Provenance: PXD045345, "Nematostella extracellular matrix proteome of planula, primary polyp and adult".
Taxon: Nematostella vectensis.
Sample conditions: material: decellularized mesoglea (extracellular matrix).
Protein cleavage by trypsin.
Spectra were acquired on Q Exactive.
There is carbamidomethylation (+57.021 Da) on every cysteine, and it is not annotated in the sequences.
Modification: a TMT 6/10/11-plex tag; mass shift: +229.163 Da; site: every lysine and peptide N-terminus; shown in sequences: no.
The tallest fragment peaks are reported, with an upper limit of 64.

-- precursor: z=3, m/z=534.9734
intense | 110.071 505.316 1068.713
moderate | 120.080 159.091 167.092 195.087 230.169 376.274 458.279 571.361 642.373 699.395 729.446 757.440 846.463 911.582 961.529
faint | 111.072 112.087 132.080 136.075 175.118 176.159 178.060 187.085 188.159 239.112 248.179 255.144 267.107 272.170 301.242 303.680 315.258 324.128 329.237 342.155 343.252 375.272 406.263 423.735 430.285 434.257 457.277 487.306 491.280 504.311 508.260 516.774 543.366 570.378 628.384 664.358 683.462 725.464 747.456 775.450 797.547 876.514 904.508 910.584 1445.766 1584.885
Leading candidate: VELWFGHEK
Confidence: very strong
Mods: only the fixed ones
Molecular formula: C71[13C]8H117N15[15N]2O18
Precursor error: +0.8 ppm
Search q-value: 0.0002
Protein: C2 domain-containing protein (NEMVEDRAFT_v1g98802, A7RZG6)
Location: 645-653
Organism: Nematostella vectensis
Observed mass: 1601.898 Da
Residues whose order the peaks leave open: none
Matched peaks: 110.07 (H immonium), 120.08 (F immonium), 159.09 (W immonium), 167.09 (internal GH-CO), 195.09 (internal GH), 230.17 (intact tag), 239.11 (internal HE-CO), 267.11 (internal HE), 301.24 (a1), 324.13 (internal GHE), 329.24 (b1), 342.16 (internal FGH), 376.27 (y1), 423.74 (y5^2+), 430.29 (a2), 458.28 (b2), 487.31 (y2-H2O), 505.32 (y2), 508.26 (y6-NH3^2+), 516.77 (y6^2+), 543.37 (a3), 571.36 (b3), 642.37 (y3), 699.40 (y4), 729.45 (a4), 757.44 (b4), 846.46 (y5), 876.51 (a5), 904.51 (b5), 961.53 (b6)